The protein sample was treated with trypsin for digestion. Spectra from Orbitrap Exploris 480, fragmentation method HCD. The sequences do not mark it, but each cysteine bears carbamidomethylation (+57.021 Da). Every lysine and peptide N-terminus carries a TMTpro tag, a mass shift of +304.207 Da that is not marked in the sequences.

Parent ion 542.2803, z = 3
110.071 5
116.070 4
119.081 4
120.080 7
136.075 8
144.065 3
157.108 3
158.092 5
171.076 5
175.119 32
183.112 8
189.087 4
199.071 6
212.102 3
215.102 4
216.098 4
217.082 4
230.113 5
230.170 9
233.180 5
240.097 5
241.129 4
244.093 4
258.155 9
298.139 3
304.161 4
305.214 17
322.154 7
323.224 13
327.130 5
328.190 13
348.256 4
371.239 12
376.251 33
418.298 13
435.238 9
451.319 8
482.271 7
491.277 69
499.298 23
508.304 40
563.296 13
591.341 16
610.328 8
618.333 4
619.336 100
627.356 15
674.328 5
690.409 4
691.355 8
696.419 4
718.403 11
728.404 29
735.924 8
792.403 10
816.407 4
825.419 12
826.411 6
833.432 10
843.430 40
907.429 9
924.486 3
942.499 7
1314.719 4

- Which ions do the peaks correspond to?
  175.119 -> y1 +R | 322.154 -> y2 +M[Oxidation] | 435.238 -> y3 +L | 563.296 -> y4 +Q | 691.355 -> y5 +Q | 792.403 -> y6 +T | 907.429 -> y7 +D | 376.251 -> b1 +A | 491.277 -> b2 +D | 619.336 -> b3 +Q | 718.403 -> b4 +V | 833.432 -> b5 +D | 157.108 -> y1-H2O | 158.092 -> y1-NH3 | 258.155 -> y2-CH4SO | 371.239 -> y3-CH4SO | 499.298 -> y4-CH4SO | 627.356 -> y5-CH4SO | 674.328 -> y5-NH3 | 728.404 -> y6-CH4SO | 843.430 -> y7-CH4SO | 942.499 -> y8-CH4SO | 816.407 -> b5-NH3 | 348.256 -> a1 | 591.341 -> a3 | 690.409 -> a4 | 189.087 -> internal-DT-CO | 199.071 -> internal-DT-H2O | 212.102 -> internal-TQ-H2O | 215.102 -> internal-VD | 216.098 -> internal-DQ-CO | 217.082 -> internal-DT | 230.113 -> internal-TQ | 244.093 -> internal-DQ | 305.214 -> whole tag

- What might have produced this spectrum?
  ADQVDTQQLM[Oxidation]R (near certain, 99%)

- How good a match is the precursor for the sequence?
  Against the calculated m/z of 542.2810, the error is -1.3 ppm.

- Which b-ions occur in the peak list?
  b1, b2, b3, b4 and b5.

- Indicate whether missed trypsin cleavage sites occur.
  It has none.

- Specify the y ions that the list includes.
  y1, y2, y3, y4, y5, y6 and y7.